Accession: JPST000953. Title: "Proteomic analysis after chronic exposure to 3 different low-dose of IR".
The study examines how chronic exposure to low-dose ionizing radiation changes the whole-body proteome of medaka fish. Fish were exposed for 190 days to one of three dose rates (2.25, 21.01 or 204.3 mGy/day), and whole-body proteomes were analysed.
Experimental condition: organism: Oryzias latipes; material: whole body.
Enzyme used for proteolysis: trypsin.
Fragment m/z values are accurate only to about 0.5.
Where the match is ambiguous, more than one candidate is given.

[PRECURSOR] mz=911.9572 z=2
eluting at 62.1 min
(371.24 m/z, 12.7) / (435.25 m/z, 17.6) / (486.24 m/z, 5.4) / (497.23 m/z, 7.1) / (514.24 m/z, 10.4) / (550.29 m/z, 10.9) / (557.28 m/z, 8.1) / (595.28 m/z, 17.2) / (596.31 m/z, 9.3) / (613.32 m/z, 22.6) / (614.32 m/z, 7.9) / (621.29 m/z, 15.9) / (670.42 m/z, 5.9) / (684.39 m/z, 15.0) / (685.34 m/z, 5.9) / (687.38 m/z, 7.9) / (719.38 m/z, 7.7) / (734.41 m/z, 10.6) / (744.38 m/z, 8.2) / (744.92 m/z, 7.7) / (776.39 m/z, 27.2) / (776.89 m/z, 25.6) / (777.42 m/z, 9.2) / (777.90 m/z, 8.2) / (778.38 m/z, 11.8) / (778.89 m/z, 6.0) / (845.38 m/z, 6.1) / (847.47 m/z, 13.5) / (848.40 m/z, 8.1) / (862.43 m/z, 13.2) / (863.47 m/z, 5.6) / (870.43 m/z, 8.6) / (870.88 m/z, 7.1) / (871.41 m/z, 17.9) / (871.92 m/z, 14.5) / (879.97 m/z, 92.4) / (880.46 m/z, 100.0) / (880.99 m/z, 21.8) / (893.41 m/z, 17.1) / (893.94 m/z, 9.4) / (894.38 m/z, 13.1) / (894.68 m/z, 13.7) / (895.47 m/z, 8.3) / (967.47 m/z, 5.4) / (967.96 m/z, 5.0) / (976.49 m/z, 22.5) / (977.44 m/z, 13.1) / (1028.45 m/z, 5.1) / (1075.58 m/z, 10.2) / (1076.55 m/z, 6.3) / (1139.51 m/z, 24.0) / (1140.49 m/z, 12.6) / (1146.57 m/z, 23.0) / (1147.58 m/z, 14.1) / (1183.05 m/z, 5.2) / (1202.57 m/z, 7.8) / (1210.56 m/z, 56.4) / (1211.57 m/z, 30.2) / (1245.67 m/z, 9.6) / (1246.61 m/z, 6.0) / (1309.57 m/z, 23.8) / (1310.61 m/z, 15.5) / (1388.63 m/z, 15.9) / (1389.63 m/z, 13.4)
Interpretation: VGDNKVAYNQIADIM[Oxidation]R
Posterior probability: 99%
Not ruled out: none
PTMs: oxidation on M15; Chemical formula: C77H127N23O26S; Matched intensity: 47%; Cleavages seen: 11 of 15; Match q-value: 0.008; Observed mass: 1821.900 Da
Peak labels:
m/z 435.25: y3
m/z 550.29: y4
m/z 621.29: y5
m/z 734.41: y6
m/z 862.43: y7
m/z 976.49: y8
m/z 1139.51: y9
m/z 1210.56: y10
m/z 1309.57: y11
m/z 719.38: y12++
m/z 776.39: y13++
m/z 514.24: b5
m/z 613.32: b6
m/z 684.39: b7
m/z 847.47: b8
m/z 1202.57: b11
m/z 1388.63: b13
m/z 845.38: y7-NH3
m/z 497.23: b5-NH3
m/z 595.28: b6-H2O
m/z 486.24: a5
m/z 1245.67: a12
m/z 614.32: b6 13C
m/z 685.34: b7 13C
m/z 848.40: b8 13C
m/z 863.47: y7 13C
m/z 977.44: y8 13C
m/z 1140.49: y9 13C
m/z 1211.57: y10 13C
m/z 1310.61: y11 13C
m/z 1389.63: b13 13C